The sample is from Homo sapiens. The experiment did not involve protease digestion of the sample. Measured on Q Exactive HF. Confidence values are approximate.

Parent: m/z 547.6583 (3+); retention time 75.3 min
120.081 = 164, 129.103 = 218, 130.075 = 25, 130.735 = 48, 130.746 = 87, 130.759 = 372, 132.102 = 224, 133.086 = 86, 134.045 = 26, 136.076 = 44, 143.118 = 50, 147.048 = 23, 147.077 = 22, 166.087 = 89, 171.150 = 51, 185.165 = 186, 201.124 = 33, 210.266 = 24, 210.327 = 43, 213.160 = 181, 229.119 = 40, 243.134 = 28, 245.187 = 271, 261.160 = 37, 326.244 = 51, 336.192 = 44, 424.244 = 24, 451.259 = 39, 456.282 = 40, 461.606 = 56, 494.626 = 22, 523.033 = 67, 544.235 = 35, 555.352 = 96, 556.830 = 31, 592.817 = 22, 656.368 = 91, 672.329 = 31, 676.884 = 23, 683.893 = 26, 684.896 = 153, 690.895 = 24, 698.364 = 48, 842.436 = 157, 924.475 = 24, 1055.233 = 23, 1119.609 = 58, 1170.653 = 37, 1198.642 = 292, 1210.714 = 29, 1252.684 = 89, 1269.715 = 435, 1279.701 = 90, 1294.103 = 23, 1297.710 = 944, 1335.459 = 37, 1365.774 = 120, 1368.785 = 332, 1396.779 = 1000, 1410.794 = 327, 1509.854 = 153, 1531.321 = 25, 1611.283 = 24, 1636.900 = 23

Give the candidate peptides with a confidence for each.
ADKNDKAVKDLVVLL, 99%

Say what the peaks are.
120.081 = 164 none, 129.103 = 218 none, 130.075 = 25 none, 130.735 = 48 none, 130.746 = 87 none, 130.759 = 372 none, 132.102 = 224 y1, 133.086 = 86 none, 134.045 = 26 none, 136.076 = 44 none, 143.118 = 50 none, 147.048 = 23 none, 147.077 = 22 none, 166.087 = 89 none, 171.150 = 51 none, 185.165 = 186 internal LV-CO, 201.124 = 33 internal DL-CO, 210.266 = 24 none, 210.327 = 43 none, 213.160 = 181 internal LV, 229.119 = 40 internal DL, 243.134 = 28 none, 245.187 = 271 y2, 261.160 = 37 none, 326.244 = 51 y3-H2O, 336.192 = 44 none, 424.244 = 24 none, 451.259 = 39 none, 456.282 = 40 internal VKDL, 461.606 = 56 none, 494.626 = 22 none, 523.033 = 67 none, 544.235 = 35 b5, 555.352 = 96 none, 556.830 = 31 none, 592.817 = 22 none, 656.368 = 91 none, 672.329 = 31 b6, 676.884 = 23 none, 683.893 = 26 none, 684.896 = 153 none, 690.895 = 24 none, 698.364 = 48 none, 842.436 = 157 b8, 924.475 = 24 none, 1055.233 = 23 none, 1119.609 = 58 none, 1170.653 = 37 a11, 1198.642 = 292 b11, 1210.714 = 29 none, 1252.684 = 89 none, 1269.715 = 435 a12, 1279.701 = 90 b12-H2O, 1294.103 = 23 none, 1297.710 = 944 b12, 1335.459 = 37 none, 1365.774 = 120 none, 1368.785 = 332 a13, 1396.779 = 1000 b13, 1410.794 = 327 none, 1509.854 = 153 b14, 1531.321 = 25 none, 1611.283 = 24 none, 1636.900 = 23 none

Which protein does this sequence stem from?
Heat shock protein HSP 90-beta (HSP90AB1, P08238), residues 644 to 658 (shared; other genes: 1).

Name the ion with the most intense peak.
m/z 1396.779 is b13: the first 13 residues (ADKNDKAVKDLVV), charge 1+.

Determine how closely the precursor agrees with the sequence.
The m/z should be 547.6576 in theory, so the error is +1.3 ppm.

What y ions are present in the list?
y1 and y2.